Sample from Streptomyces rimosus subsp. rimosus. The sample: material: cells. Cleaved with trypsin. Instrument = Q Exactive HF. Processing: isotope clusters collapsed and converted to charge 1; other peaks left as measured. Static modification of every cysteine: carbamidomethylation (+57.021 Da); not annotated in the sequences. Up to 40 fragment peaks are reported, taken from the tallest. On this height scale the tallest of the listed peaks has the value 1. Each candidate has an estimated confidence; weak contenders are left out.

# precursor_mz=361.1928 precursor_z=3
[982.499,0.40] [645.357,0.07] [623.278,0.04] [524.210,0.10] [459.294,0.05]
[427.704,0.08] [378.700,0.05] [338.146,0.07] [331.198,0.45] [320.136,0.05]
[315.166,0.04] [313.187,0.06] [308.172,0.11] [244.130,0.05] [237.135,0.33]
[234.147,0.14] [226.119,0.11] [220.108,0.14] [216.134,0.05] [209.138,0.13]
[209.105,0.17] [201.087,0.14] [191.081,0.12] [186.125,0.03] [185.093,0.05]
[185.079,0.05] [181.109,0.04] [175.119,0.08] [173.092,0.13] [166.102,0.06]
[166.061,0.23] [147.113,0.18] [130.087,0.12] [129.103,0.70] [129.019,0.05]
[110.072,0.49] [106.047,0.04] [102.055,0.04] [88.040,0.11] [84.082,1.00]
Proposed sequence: VHAEADKPSK
Est. probability: 0.99
Molecular formula: C46H76N14O16 | Calculated monoisotopic mass: 1080.5564 Da | Precursor error: +0.2 ppm | Share of listed intensity explained: 84% | Protein match: Neutral metalloproteinase (prtS, A0ABY3Z6J2) | Protein positions: 77-86 | Protein's organism: Streptomyces rimosus | Observed mass: 1080.557 Da | Residues whose order the peaks leave open: A5-D6
Fragment ions: 84.082 (immonium K-NH3), 129.103 (y(1)-H2O), 110.072 (immonium H), 331.198 (y(3)), 982.499 (y(9)), 237.135 (b(2)), 147.113 (y(1)), 209.105 (HA internal), 234.147 (y(2)), 201.087 (AE internal), 209.138 (a(2)), 173.092 (AE-CO internal), 130.087 (y(1)-NH3), 88.040 (immonium D), 308.172 (b(3)), 338.146 (HAE internal), 645.357 (y(6)), 313.187 (y(3)-H2O), 166.102 (y(3)++), 216.134 (y(2)-H2O), 244.130 (DK internal), 459.294 (y(4)), 185.093 (PS internal), 378.700 (y(7)-H2O++), 320.136 (HAE-H2O internal), 181.109 (HA-CO internal), 102.055 (immonium E), 623.278 (b(6)), 315.166 (ADK internal)